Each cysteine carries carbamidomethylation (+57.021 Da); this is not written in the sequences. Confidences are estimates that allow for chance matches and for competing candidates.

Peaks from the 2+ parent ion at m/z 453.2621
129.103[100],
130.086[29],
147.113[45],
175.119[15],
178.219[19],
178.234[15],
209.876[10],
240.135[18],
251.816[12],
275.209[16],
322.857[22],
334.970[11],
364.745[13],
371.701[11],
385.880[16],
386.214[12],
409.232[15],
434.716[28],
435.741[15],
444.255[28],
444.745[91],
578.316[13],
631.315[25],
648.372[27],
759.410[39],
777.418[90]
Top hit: KEEMLKK - 0.95
Calculated mass: 904.5052 Da; Precursor mass error: +4.9 ppm; Protein match: Protein DEK (Dek, Q7TNV0); Position in protein: 149-155; Organism: Mus musculus; Precursor neutral mass: 904.510 Da
Marked peaks:
147.113 → y1
275.209 → y2
648.372 → y5
777.418 → y6
631.315 → b5
759.410 → b6
129.103 → y1-18
130.086 → y1-17
240.135 → b2-18
444.255 → p-18(2+)
444.745 → p-17(2+)

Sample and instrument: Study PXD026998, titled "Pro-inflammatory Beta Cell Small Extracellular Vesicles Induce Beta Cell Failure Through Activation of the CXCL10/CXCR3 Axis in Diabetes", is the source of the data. The biological source of the sample is Mus musculus. Experimental condition: strain: MIN6; material: small extracellular vesicles from beta cells. Digested with trypsin. Tandem mass spectra were obtained on Orbitrap Fusion Lumos by means of HCD fragmentation.